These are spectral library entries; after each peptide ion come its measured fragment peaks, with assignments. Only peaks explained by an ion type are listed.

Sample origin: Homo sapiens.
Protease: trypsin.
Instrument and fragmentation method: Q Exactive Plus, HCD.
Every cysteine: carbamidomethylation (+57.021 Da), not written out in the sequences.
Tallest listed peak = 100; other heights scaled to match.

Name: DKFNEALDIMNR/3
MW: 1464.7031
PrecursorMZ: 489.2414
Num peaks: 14
120.081 10 F immonium
175.119 27 y1
289.162 16 y2
317.643 8 b5++
420.202 63 y3
462.202 11 FNEA internal
533.287 49 y4
634.281 34 b5
648.311 100 y5
687.314 9 b6-H2O
688.294 12 b6-NH3
705.312 33 b6
761.403 29 y6
933.433 15 b8
Estimated confidence: almost certain, 99%

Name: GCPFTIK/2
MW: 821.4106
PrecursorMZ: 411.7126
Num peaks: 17
129.102 9 y1-H2O
147.113 10 y1
190.065 23 a2
217.135 5 PF-CO internal
218.059 28 b2
221.130 4 FT-CO internal
245.129 12 PF internal
249.124 3 FT internal
260.198 9 y2
303.188 16 y5++
328.166 12 PFT-H2O internal
346.176 29 PFT internal
361.245 18 y3
459.261 6 PFTI internal
508.312 7 y4
587.358 12 y5-H2O
605.365 100 y5
Estimated confidence: almost certain, 99%